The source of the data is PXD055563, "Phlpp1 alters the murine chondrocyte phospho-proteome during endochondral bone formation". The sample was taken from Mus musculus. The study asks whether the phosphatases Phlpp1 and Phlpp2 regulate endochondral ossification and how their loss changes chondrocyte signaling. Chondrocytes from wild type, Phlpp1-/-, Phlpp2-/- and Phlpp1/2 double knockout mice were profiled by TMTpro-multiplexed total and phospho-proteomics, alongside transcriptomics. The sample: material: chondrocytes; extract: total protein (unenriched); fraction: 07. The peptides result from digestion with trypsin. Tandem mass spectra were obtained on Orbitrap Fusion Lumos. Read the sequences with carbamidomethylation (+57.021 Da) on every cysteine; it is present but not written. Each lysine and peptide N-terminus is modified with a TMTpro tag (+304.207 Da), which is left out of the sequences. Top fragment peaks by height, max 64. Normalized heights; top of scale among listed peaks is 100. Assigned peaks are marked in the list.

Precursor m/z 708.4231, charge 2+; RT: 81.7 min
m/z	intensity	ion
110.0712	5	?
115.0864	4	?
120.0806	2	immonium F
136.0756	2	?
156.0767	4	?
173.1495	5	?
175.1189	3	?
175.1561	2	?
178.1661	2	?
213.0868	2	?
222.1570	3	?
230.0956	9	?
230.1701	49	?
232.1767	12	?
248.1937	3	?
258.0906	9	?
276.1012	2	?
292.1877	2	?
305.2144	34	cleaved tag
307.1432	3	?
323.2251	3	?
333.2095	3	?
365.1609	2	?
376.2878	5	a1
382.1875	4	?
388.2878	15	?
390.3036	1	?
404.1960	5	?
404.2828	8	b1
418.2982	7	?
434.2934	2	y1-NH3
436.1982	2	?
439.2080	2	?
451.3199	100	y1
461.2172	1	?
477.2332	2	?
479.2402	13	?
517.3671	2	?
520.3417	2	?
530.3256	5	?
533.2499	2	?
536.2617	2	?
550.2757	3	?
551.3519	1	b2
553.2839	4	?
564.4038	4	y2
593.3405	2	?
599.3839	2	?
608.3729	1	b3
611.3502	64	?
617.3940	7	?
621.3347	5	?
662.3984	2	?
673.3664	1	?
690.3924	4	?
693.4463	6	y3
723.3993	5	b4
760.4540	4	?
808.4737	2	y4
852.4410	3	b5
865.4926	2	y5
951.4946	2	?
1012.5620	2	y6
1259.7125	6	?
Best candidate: VFGN[Deamidated]EIK 99%
Theoretical neutral mass: 1414.8317 Da
Share of listed intensity explained: 37%
From protein: Nucleolin (Ncl, P09405)
Observed mass: 1414.832 Da
Order not shown by the fragments: none